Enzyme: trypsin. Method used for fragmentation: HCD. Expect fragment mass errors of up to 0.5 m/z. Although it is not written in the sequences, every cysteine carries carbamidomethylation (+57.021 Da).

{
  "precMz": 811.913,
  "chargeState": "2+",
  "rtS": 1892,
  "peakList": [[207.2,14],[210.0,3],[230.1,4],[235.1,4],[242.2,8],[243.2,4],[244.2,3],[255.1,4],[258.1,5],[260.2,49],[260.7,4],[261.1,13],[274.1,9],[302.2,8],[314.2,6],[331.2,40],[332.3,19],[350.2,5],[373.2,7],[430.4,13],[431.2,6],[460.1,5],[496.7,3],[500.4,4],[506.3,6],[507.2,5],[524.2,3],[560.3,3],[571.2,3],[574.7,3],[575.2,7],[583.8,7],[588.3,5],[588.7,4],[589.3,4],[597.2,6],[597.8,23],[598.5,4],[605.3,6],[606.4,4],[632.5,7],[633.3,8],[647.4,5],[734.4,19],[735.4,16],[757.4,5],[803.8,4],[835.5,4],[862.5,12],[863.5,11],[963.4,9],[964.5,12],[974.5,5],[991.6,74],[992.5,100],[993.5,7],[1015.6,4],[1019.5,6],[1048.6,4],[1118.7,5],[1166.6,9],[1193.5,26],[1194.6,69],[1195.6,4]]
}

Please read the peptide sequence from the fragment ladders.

Since the precursor at m/z 811.913 has charge 2+, its neutral mass is 1621.811 Da.

From the C-terminus, the y series, with water plus one proton (19.018) as its origin:
y2 260.2: +241.2 = a gap that fits K/Q + L/I (order open)
y3 331.2: +71.0 = A
y4 430.4: +99.2 = V
y? 632.5: +202.1 = a gap that fits A + M, or D + S, or T + T (order open)
Intact peptide (MH+) less the final y ion: 990.3 = a gap of unknown composition

Reading from the N-terminal end, the b series starts at a proton (1.007):
b2 235.1: +234.1 = a gap that fits A + Y, or F + S, or H + P, or M(+15.99) + S (order open)
b3 350.2: +115.1 = D
b4 506.3: +156.1 = R
b5 605.3: +99.0 = V
b6 734.4: +129.1 = E
b7 862.5: +128.1 = K/Q
b8 991.6: +129.1 = E
b? 1193.5: +201.9 = a gap that fits A + M, or D + S, or T + T (order open)

What the steps support is (234.1 Da)DRVE(K/Q)E(201.9 Da)VA(241.2 Da); they leave the rest open.

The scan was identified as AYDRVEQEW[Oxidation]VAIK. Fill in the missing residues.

234.1 Da is AY, whose residues add up to 234.100.
201.9 Da is W[Oxidation], whose residues add up to 202.074.
241.2 Da is IK, whose residues add up to 241.179.
Its calculated mass is 1621.810 Da, and the precursor gives 1621.811.

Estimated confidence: 0.90
Identified fragments: 991.6 [b8], 260.2 [y2], 331.2 [y3], 1193.5 [b9], 734.4 [b6], 207.2 [a2], 430.4 [y4], 862.5 [b7], 963.4 [a8], 242.2 [y2-18], 632.5 [y5], 506.3 [b4], 314.2 [y3-17], 605.3 [b5], 588.3 [b5-17], 974.5 [b8-17], 350.2 [b3], 235.1 [b2]